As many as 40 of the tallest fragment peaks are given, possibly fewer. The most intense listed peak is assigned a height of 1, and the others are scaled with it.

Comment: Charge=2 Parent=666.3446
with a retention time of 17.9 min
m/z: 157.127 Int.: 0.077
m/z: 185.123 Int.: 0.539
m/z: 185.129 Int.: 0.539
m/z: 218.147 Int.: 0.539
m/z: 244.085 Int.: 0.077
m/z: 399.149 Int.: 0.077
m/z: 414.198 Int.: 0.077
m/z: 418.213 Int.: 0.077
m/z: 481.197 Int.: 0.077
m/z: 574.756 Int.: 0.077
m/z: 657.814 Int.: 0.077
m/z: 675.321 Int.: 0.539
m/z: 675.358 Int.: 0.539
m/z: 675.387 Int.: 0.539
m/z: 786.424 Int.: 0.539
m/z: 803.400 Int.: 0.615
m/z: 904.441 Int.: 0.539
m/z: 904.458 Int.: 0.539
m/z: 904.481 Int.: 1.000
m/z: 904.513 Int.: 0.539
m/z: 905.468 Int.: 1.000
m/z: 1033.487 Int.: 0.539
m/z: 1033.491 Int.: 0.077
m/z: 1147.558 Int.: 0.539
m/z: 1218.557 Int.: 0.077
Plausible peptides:
  LANETQGTVEAAK, firm
Mods: none
Formula: C55H94N16O22
Calculated mass: 1330.6729 Da
Bond coverage: 8 of 12
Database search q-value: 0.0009
Source protein: Transaldolase (QYE76_057546, A0AAD8T3L0)
Organism: Lolium multiflorum
Neutral mass: 1330.675 Da
Fragment ions: 157.127 = a2 | 185.129 = b2 | 218.147 = y2 | 244.085 = internal-NE | 418.213 = y4 | 657.814 = parent-NH3++ | 675.358 = y7 | 786.424 = y8-NH3 | 803.400 = y8 | 904.481 = y9 | 1033.491 = y10 | 1147.558 = y11 | 1218.557 = y12

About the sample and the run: The sample was sourced from Lolium multiflorum. Proteolysis: trypsin. For these measurements the instrument was TripleTOF 6600.